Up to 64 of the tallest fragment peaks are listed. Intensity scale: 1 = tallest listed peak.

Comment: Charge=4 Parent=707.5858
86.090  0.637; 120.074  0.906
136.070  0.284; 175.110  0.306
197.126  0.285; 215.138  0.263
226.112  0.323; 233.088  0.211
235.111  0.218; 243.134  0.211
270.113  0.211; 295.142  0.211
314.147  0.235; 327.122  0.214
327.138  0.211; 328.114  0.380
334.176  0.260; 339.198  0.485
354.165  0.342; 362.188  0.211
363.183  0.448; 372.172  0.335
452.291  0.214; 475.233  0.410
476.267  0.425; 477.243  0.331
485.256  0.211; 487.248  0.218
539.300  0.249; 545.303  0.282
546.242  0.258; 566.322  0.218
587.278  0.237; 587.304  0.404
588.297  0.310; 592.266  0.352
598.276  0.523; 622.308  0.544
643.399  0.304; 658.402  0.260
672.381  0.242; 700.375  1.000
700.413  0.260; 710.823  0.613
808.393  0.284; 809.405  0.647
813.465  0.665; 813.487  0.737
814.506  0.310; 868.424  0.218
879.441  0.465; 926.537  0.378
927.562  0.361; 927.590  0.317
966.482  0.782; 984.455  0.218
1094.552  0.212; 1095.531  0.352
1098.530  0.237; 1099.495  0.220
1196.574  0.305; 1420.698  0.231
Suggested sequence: ELELVQNAFFTDPNDQSAWFYHR, 0.90
PTMs: none
Calculated monoisotopic mass: 2826.3038 Da
Mass error: +3.6 ppm
Intensity explained: 23%
Cleavages seen: 9 of 22
Source protein: Geranylgeranyl transferase type-2 subunit alpha (RABGGTA, Q92696)
Residues: 211-233
Explained peaks:
215.138 → a_2
243.134 → b_2
314.147 → int(QNA)
354.165 → b_3-H2O
372.172 → b_3
475.233 → y_3
485.256 → b_4
546.242 → y_13+++
566.322 → b_5-H2O
622.308 → y_4
710.823 → y_11++
808.393 → y_5
809.405 → b_7-NH3
879.441 → y_6

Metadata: Biological source: Homo sapiens. Recorded for this sample: strain: TIG-120; material: dermal fibroblast cells. Proteins were digested with trypsin. For these measurements the instrument was TripleTOF 5600.